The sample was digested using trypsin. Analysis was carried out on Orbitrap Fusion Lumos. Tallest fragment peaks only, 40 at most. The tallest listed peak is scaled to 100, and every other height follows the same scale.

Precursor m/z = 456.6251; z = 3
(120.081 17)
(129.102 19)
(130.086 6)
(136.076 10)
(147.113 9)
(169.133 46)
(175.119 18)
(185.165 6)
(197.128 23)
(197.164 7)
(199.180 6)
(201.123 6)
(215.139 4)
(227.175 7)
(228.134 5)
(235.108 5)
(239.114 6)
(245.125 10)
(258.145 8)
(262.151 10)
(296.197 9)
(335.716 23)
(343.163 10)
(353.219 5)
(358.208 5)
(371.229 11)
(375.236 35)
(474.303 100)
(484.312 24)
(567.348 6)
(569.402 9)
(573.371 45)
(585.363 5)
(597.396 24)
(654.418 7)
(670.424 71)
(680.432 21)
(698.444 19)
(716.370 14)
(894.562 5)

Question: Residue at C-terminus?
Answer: R = arginine.

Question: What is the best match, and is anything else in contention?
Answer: KELLLTPVVISR - 99%

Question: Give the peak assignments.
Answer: y1 = 175.119; y2 = 262.151; y3 = 375.236; y4 = 474.303; y5 = 573.371; y6 = 670.424; y6(2+) = 335.716; b2 = 258.145; b3 = 371.229; b4 = 484.312; b5 = 597.396; b6 = 698.444; b8 = 894.562; y2-NH3 = 245.125; y3-NH3 = 358.208; b3-H2O = 353.219; b6-H2O = 680.432; a5 = 569.402; int(PV-CO) = 169.133; int(PV) = 197.128; int(LL-CO) = 199.180; int(IS) = 201.123; int(LT) = 215.139; int(LL) = 227.175; int(PVV) = 296.197